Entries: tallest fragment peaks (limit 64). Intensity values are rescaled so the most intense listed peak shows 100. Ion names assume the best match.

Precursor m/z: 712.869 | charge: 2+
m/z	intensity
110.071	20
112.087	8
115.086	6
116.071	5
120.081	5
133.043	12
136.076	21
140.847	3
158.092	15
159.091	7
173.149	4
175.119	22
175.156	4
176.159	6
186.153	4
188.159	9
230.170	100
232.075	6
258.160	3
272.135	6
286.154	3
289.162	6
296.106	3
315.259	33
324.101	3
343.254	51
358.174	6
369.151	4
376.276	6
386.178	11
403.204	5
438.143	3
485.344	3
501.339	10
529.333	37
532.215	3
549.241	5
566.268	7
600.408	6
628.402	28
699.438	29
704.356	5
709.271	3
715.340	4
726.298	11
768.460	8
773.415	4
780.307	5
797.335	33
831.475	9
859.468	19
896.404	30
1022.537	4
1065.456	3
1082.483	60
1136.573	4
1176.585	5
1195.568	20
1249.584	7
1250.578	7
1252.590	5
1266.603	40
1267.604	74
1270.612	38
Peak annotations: y1 +R = 175.119; y3 +GG = 289.162; y4 +N = 403.204; y5 +Y = 566.268; y6 +C(+57.02) = 726.298; y7 +A = 797.335; y8 +V = 896.404; y9 +W = 1082.483; b1 +(+229.16)-L = 343.254; b2 +W = 529.333; b3 +V = 628.402; b4 +A = 699.438; b5 +C(+57.02) = 859.468; b6 +Y = 1022.537; b7 +N = 1136.573; y1-17 = 158.092; y3-17 = 272.135; y4-17 = 386.178; y5-17 = 549.241; y6-17 = 709.271; y7-17 = 780.307; y9-17 = 1065.456; a1 = 315.259; a2 = 501.339; a3 = 600.408; a5 = 831.475; precursor-17^2+ = 704.356; AC(+57.02) internal = 232.075; WV-28 internal = 258.160; WV internal = 286.154; C(+57.02)Y-28 internal = 296.106; C(+57.02)Y internal = 324.101; C(+57.02)YN internal = 438.143; R-17 immonium = 112.087; C(cam) immonium = 133.043; Y immonium = 136.076; W immonium = 159.091; whole tag = 230.170
Top hit: (+229.16)-LWVAC(+57.02)YNGGR, near certain
Theoretical neutral mass: 1423.7233 Da
Explained intensity: 68%
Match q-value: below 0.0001
Source protein: Regucalcin (Rgn, Q64374)
Location: 214-223
Order not fixed by the main ion series: none

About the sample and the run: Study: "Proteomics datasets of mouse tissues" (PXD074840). Organism(s): Mus musculus. The sample: strain: C57BL/6N; sex: male and female mixed in TMT set. Peptides were generated by digestion with trypsin. Instrument used: Orbitrap Exploris 240. Fragmentation used: HCD.